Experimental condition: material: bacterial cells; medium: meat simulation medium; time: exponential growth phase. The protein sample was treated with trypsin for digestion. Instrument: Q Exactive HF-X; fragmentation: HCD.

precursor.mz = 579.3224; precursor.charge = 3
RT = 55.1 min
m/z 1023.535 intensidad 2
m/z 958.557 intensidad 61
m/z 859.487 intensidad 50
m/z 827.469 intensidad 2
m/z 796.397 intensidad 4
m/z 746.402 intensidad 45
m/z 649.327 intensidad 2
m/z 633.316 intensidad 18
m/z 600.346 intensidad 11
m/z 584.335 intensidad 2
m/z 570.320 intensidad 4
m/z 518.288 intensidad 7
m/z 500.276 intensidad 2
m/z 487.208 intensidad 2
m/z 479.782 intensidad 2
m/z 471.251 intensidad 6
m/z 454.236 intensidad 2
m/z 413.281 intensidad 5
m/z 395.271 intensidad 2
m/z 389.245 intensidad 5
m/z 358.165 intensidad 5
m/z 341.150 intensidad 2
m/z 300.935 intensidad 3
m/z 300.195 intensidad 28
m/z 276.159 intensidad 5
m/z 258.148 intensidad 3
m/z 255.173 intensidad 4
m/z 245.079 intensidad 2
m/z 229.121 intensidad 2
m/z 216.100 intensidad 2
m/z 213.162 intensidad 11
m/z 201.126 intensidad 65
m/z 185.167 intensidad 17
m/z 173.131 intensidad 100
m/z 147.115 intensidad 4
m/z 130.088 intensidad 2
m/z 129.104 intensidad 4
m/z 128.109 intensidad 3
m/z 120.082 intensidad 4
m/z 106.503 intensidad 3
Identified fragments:
m/z 147.115: y1+ +K
m/z 389.245: y3+ +EL
m/z 600.346: y5+ +PN
m/z 827.469: y7+ +NI
m/z 649.327: b5+
m/z 796.397: b6+ +F
m/z 1023.535: b8+ +IN
m/z 129.104: y1-H2O+
m/z 130.088: y1-NH3+
m/z 120.082: imm(F)
Best candidate: KYIDEFINIPNELK (85%) / KYIDEFINIPNLEK (5%)
Chemical formula: C81H126N18O24; Calculated mass: 1734.9192 Da; Precursor error: +15.0 ppm; Matched intensity: 8%; Bonds covered: 7 of 13; Measured neutral mass: 1734.945 Da; Residues the ladder does not order: K1-E5, P10-N11, E12-L13